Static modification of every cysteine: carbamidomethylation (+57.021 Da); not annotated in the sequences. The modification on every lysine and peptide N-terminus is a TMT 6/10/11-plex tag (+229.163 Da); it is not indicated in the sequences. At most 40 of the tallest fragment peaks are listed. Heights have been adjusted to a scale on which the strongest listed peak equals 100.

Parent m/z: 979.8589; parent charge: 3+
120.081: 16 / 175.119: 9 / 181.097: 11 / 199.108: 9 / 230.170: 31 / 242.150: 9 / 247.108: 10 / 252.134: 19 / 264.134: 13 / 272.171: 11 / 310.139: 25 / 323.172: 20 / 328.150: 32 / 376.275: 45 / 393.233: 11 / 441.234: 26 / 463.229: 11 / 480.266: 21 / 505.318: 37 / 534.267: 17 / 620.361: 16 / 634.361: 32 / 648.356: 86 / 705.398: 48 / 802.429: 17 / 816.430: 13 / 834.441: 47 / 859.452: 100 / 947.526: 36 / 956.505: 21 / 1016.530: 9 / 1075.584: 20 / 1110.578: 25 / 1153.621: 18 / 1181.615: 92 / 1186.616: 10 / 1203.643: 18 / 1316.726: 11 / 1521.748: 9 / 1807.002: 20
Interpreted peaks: 376.275 y1, 505.318 y2, 634.361 y3, 705.398 y4, 834.441 y5, 947.526 y6, 1075.584 y7, 1203.643 y8, 1316.726 y9, 393.233 b1, 480.266 b2, 648.356 b4, 802.429 b6, 859.452 b7, 956.505 b8, 1110.578 b10, 1181.615 b11, 816.430 y5-H2O, 1186.616 y8-NH3, 620.361 a4, 1153.621 a11, 181.097 internal-PT-H2O, 199.108 internal-PT, 242.150 internal-LQ, 252.134 internal-GPP, 310.139 internal-PTE-H2O, 323.172 internal-PAPG, 328.150 internal-PTE, 441.234 internal-PTEL, 463.229 internal-PGGPPG, 230.170 intact tag
Assignment: YSPAPGGPPGAPTELLQQLEAEEK [high]
Elemental formula: C126[13C]8H211N29[15N]2O42
Error: +0.4 ppm
Bond coverage: 17 of 23
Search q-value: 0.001
Organism: Homo sapiens
Measured neutral mass: 2936.555 Da
Residues whose order the peaks leave open: P3-A4, P5-G6, P9-G10, P12-L15

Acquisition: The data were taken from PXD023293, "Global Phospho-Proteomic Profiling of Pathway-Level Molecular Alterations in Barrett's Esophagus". Taxon: Homo sapiens. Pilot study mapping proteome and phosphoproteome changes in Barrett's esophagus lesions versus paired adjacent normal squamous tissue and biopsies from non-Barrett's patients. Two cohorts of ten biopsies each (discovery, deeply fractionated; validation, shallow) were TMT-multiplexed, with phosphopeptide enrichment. Experimental condition: material: esophageal biopsy; multiplexed: Barrett's esophagus, paired adjacent normal and non-Barrett's control biopsies. The digestion used trypsin. The instrument in this experiment was Q Exactive HF-X. Multiply charged fragments may be listed at their singly charged m/z, since the data were charge-deconvoluted.